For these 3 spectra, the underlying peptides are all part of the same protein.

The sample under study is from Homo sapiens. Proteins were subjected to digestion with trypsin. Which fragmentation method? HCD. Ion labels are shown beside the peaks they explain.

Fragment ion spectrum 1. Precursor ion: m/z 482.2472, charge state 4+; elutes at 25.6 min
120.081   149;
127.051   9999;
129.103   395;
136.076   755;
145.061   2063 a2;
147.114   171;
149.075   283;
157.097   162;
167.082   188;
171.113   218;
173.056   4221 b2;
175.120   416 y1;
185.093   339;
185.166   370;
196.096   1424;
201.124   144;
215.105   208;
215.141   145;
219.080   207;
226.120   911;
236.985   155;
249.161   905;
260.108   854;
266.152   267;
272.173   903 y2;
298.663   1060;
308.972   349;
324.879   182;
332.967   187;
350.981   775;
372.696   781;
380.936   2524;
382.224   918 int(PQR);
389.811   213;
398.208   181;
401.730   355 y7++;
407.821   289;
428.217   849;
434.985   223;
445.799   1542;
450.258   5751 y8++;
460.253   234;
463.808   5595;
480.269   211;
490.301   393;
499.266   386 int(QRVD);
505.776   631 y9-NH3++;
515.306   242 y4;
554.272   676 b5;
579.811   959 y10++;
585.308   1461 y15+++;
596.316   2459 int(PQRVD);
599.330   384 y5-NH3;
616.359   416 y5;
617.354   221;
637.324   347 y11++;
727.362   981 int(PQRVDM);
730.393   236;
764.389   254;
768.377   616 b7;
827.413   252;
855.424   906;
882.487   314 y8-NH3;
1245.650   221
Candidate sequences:
- GDPQRVDMQPSVTSRPR: 99%

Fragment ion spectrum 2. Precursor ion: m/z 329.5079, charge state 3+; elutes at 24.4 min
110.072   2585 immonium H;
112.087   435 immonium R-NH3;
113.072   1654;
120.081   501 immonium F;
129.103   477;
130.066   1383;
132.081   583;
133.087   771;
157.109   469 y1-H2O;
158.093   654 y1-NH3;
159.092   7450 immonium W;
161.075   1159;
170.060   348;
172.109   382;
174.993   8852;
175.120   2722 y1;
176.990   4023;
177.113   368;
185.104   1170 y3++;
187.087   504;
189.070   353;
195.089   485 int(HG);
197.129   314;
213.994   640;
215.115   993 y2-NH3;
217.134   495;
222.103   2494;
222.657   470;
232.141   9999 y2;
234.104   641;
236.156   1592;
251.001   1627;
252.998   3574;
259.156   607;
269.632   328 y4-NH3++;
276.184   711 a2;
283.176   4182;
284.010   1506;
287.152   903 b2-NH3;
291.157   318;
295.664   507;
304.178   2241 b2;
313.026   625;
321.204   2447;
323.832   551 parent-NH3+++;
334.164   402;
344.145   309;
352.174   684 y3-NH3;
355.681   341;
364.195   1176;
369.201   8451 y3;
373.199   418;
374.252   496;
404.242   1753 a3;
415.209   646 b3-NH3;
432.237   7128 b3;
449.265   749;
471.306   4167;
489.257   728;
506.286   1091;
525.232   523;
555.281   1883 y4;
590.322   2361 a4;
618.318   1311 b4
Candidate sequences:
- RFQWHGR: 98%

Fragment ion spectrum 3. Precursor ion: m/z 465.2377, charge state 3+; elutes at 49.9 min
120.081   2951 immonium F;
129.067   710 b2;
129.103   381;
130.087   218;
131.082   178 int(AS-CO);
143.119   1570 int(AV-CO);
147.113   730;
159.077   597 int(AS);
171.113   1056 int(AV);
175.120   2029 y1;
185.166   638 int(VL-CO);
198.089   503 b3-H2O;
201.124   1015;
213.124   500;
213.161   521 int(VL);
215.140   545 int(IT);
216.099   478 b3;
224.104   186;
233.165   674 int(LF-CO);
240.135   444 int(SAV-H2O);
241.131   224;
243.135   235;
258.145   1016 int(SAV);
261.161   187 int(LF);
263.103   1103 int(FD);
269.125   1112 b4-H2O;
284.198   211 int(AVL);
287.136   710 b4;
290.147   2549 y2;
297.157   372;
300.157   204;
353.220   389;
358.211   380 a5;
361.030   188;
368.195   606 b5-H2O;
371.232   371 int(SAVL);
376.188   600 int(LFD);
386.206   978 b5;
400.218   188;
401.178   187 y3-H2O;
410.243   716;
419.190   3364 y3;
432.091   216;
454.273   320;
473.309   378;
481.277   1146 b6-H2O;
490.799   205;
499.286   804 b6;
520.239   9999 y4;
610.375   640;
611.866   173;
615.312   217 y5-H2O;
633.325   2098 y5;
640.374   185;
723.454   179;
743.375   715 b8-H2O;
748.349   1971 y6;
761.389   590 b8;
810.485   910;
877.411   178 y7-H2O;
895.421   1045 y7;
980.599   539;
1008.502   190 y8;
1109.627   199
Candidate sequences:
- GASAVLFDITEDR: 99%

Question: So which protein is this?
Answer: E3 ubiquitin-protein ligase RNF43 (RNF43, Q68DV7).

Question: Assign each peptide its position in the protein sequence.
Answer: GASAVLFDITEDR (133-145), GDPQRVDMQPSVTSRPR (515-531), RFQWHGR (561-567).

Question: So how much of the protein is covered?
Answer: 5% (37 of 783 residues).